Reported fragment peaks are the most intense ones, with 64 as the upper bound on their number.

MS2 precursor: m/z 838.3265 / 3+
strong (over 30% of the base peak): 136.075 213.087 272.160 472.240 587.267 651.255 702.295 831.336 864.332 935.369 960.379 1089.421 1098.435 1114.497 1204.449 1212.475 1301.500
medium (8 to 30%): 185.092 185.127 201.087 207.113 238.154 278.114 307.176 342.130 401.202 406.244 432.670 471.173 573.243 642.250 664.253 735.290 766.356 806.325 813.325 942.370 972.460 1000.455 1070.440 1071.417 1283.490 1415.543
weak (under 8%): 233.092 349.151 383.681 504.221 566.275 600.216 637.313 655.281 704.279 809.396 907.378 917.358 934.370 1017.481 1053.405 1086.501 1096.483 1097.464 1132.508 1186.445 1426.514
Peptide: R(+10.01)AS(+79.97)VC(+57.02)AEAYNPDEEEDDAESR(+10.01)
Chance of being right: 0.99
Calculated mass: 2511.9600 Da; Precursor mass error: -0.9 ppm; Explained intensity: 92%; Cleavages seen: 18 of 20; Species: Homo sapiens; Precursor neutral mass: 2511.958 Da; Residues whose order the peaks leave open: R1-A2, S3-V4
Peak annotations: 136.08 (immonium Y), 185.09 (int(PD-CO)), 185.13 (y1), 201.09 (int(AE)), 213.09 (int(PD)), 238.15 (b2), 272.16 (y2), 278.11 (int(YN)), 307.18 (b3-H3PO4), 342.13 (int(PDE)), 349.15 (int(AYN)), 383.68 (b7-H3PO4(2+)), 401.20 (y3), 406.24 (b4-H3PO4), 432.67 (b7(2+)), 471.17 (int(PDEE)), 472.24 (y4), 504.22 (b4), 566.28 (b5-H3PO4), 587.27 (y5), 600.22 (int(PDEEE)), 637.31 (b6-H3PO4), 642.25 (y11-H2O(2+)), 651.26 (y11(2+)), 664.25 (b5), 702.30 (y6), 735.29 (b6), 766.36 (b7-H3PO4), 813.33 (y7-H2O), 831.34 (y7), 864.33 (b7), 907.38 (a8), 917.36 (b8-H2O), 935.37 (b8), 942.37 (y8-H2O), 960.38 (y8), 1000.46 (b9-H3PO4), 1070.44 (a9), 1071.42 (y9-H2O), 1089.42 (y9), 1098.44 (b9), 1114.50 (b10-H3PO4), 1186.45 (y10-H2O), 1204.45 (y10), 1212.48 (b10), 1283.49 (y11-H2O), 1301.50 (y11), 1415.54 (y12)

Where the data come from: Biological source: Homo sapiens. Spectrometer: Orbitrap Fusion.